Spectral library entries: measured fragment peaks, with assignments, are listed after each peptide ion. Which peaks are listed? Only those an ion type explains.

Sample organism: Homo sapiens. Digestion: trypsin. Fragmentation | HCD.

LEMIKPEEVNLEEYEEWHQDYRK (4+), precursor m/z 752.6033
[129.102,99%] = y1-H2O
[136.075,16%] = Y immonium
[147.112,9%] = y1
[159.091,13%] = W immonium
[215.138,86%] = a2
[243.133,100%] = b2
[356.143,15%] = internal PEE
[374.174,28%] = b3
[466.276,40%] = y3
[484.238,12%] = internal KPEE
[487.258,15%] = b4
[581.267,17%] = y8^2
[615.348,12%] = b5
[709.366,13%] = y5
[718.325,22%] = y10-H2O^2
[727.326,23%] = y10^2
[748.340,14%] = precursor-NH3^4
[748.593,20%] = precursor-NH3^4 isotope
[748.849,15%] = precursor-NH3^4 2nd isotope
[783.335,13%] = y11-NH3^2
[783.830,19%] = y11-NH3^2 isotope
[791.845,41%] = y11^2
[792.342,43%] = y11^2 isotope
[841.056,12%] = y19^3
[846.407,45%] = y6
[847.861,25%] = y12-NH3^2
[856.366,57%] = y12^2
[904.397,18%] = y13-NH3^2
[912.907,27%] = y13^2
[913.408,35%] = y13^2 isotope
[922.434,25%] = y21^3
[961.423,12%] = y14-NH3^2
[965.437,10%] = y22^3
[965.779,22%] = y22^3 isotope
[969.929,24%] = y14^2
[1019.450,10%] = y15^2
[1032.503,22%] = y7
[1069.553,21%] = b9
[1183.599,23%] = b10
[1188.521,20%] = y18-NH3^2
[1197.037,37%] = y18^2
[1197.535,71%] = y18^2 isotope
ID confidence: 90%